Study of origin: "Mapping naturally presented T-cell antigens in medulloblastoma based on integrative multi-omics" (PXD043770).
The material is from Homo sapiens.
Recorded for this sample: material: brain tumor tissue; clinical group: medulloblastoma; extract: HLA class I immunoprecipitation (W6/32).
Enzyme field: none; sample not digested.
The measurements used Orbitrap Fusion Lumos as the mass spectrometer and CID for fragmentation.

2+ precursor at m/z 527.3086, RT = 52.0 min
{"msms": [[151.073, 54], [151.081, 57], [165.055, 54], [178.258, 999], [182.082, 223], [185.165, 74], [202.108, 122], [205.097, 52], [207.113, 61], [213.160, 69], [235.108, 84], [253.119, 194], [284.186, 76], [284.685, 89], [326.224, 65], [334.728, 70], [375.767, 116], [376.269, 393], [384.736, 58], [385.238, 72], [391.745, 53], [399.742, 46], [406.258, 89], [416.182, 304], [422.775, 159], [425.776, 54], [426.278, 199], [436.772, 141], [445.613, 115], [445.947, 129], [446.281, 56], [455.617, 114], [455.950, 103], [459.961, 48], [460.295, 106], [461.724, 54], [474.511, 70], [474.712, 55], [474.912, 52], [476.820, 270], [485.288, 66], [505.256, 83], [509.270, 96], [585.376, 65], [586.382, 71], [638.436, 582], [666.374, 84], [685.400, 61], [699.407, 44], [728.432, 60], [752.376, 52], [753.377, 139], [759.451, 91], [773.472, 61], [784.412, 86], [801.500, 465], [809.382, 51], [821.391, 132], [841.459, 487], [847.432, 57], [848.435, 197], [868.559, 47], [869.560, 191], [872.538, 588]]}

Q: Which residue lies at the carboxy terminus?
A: Tyrosine (Y)

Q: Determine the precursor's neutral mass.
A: 1052.603 Da, obtained as 2 × (m/z − 1.00728).

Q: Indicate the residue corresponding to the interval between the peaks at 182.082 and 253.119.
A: Taking the difference yields 71.037, in agreement with alanine (A), residue mass 71.037.

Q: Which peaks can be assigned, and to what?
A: y1 +Y at 182.082 | y2 +A at 253.119 | y3 +Y at 416.182 | y7 at 841.459 | b2 +IV at 213.160 | b6 at 638.436 | b7 +Y at 801.500 | b8 +A at 872.538 | b8++ at 436.772 | y2-H2O at 235.108 | a2 at 185.165

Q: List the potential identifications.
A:
* IVGRVLYAY - 99%

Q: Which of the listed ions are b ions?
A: b2, b6, b7 and b8.

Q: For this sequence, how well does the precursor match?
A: The expected m/z is 527.3082, making the error +0.7 ppm.